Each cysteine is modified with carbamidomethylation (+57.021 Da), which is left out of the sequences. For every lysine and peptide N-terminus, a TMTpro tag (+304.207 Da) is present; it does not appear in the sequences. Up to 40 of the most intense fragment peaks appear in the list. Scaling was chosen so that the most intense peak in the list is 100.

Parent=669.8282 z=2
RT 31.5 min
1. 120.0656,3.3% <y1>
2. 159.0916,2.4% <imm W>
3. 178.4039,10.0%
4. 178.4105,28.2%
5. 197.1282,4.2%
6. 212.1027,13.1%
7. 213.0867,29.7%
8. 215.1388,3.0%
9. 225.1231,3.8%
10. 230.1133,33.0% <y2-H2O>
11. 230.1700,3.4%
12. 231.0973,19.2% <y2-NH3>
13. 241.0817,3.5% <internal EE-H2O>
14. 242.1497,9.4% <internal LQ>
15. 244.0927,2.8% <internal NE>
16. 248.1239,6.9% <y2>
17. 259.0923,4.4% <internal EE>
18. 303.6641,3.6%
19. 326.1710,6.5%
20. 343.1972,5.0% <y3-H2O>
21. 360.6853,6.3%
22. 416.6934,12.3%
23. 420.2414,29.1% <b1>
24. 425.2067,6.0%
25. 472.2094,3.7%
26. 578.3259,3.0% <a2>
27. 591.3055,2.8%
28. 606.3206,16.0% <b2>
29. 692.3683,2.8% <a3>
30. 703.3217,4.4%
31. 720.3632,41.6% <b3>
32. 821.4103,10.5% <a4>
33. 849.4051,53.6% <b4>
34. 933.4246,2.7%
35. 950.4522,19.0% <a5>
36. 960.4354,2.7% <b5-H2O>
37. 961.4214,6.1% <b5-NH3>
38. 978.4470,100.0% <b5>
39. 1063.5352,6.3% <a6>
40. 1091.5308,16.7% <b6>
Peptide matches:
1. DWNEELQT - firm, 99%
Mods: only the fixed ones
Chemical formula: C52[13C]7H88N12[15N]2O21
Precursor mass error: -0.4 ppm
Matched intensity: 73%
From protein: Clustered mitochondria protein homolog (CLUH, O75153)
Order taken from the database: none

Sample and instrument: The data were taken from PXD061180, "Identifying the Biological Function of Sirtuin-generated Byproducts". Species of origin: Homo sapiens. Conditions of this sample: strain: HCT116; material: cell lysate; extract: soluble fraction after 48-58 °C heat gradient; multiplexed treatments: water control, O-acetyl-ADP-ribose, ADP-ribose, nicotinamide, NAD, AMP (1 mM each). The protease used was trypsin. Spectra from Orbitrap Fusion Lumos, fragmentation method HCD.